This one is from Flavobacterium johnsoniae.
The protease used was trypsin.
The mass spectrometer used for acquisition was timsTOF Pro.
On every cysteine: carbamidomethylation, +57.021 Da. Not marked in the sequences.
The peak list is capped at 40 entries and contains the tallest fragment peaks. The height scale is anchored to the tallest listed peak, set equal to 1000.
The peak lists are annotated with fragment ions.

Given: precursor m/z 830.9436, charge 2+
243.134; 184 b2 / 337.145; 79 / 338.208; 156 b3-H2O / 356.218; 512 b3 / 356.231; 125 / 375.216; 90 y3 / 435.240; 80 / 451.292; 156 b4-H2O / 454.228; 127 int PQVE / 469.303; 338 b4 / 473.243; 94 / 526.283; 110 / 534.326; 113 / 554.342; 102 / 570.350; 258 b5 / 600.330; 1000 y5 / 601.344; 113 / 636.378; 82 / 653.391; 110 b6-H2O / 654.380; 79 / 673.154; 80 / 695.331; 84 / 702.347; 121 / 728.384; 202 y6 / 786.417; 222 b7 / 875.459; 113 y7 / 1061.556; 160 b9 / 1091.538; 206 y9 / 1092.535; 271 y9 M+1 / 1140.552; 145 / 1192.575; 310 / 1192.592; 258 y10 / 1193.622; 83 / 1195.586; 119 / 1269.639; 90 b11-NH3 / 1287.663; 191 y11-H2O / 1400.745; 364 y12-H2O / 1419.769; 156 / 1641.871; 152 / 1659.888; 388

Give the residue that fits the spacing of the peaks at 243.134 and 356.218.
The separation is 113.084, consistent with leucine or isoleucine (L/I) at residue mass 113.084.

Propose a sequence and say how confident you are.
EILLTTDFQPQVEK
Chance of being right: 0.99
Not ruled out: none